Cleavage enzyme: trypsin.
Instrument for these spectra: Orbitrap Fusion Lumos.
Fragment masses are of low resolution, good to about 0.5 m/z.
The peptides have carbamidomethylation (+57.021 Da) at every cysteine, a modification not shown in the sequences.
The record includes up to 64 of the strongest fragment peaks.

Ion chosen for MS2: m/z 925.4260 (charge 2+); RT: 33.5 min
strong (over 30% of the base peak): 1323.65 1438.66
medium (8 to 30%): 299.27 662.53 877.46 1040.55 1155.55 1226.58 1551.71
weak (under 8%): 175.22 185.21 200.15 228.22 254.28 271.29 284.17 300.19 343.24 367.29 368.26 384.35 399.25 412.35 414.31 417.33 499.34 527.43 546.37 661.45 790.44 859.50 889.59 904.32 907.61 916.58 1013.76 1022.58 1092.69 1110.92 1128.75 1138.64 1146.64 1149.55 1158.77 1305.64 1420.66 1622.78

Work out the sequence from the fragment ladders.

From precursor m/z 925.4260 and charge 2+, the neutral mass comes to 1848.837 Da.

y-ion ladder, read starting at the C-terminus, from H2O plus a proton (19.018):
y1 175.22: +156.20 = R
y3 417.33: +242.11 = a gap consistent with E + L/I, or K/Q + N
y4 546.37: +129.04 = E
y5 661.45: +115.08 = D
y6 790.44: +128.99 = E
y7 877.46: +87.02 = S
y8 1040.55: +163.09 = Y
y9 1155.55: +115.00 = D
y10 1226.58: +71.03 = A
y11 1323.65: +97.07 = P
y12 1438.66: +115.01 = D
y13 1551.71: +113.05 = L/I
y14 1622.78: +71.07 = A
What is left from the last y ion to MH+: 227.06 = a gap consistent with A + R, or K/Q + V, or L/I + N

Starting from a proton (1.007), the b series reads from the N-terminus:
b 228.22: +227.21 = a gap consistent with A + R, or K/Q + V, or L/I + N
b 299.27: +71.05 = A
b 412.35: +113.08 = L/I

Together the steps give [227.21]ALDPADYSEDE[242.11]R, with each open stretch written as its mass. L = Leu or Ile.

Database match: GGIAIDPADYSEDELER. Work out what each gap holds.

GGI weighs 227.127, for the gap of 227.21.
LE weighs 242.127, for the gap of 242.11.
Total: 1848.838 Da calculated, 1848.837 Da from the precursor.

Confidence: firm
Peak identities: 175.22 is y1; 228.22 is b3; 271.29 is a4; 299.27 is b4; 384.35 is a5; 412.35 is b5; 417.33 is y3; 546.37 is y4; 661.45 is y5; 662.53 is y11²⁺; 790.44 is y6; 877.46 is y7; 1040.55 is y8; 1138.64 is y9-NH3; 1155.55 is y9; 1226.58 is y10; 1305.64 is y11-H2O; 1323.65 is y11; 1420.66 is y12-H2O; 1438.66 is y12; 1551.71 is y13; 1622.78 is y14